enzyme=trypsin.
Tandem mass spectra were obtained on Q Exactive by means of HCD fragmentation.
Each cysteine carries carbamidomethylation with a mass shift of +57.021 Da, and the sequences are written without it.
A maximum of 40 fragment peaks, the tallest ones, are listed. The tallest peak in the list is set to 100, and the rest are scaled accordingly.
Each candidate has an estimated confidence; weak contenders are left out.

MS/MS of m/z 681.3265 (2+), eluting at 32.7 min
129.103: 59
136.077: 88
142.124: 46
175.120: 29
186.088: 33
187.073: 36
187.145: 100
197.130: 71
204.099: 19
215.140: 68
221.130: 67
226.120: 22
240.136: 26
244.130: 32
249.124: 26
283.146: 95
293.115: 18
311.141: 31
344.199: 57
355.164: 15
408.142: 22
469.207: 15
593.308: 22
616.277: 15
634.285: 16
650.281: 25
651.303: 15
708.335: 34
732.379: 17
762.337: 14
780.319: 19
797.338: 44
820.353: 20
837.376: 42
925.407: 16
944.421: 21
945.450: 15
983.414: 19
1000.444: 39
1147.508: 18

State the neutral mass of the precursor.
The calculation (m/z − 1.00728) × 2 returns 1360.638 Da.

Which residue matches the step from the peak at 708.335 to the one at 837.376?
Gap: 129.041 | Match: glutamate (E) | Residue mass: 129.043

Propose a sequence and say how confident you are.
ITFYEDKNFQG
Confidence: near certain, 99%
Alternatives: -

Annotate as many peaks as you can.
187.145 a2 | 283.146 internal FY-CO | 136.077 Y immonium | 197.130 b2-H2O | 215.140 b2 | 221.130 internal TF-CO | 344.199 b3-H2O | 837.376 y7 | 1000.444 y8 | 187.073 y2-NH3 | 708.335 y6 | 186.088 y2-H2O | 244.130 internal DK | 311.141 internal FY | 249.124 internal TF | 593.308 y5 | 408.142 internal YED | 820.353 y7-NH3 | 983.414 y8-NH3 | 204.099 y2 | 293.115 internal YE | 1147.508 y9 | 616.277 y10-NH3^2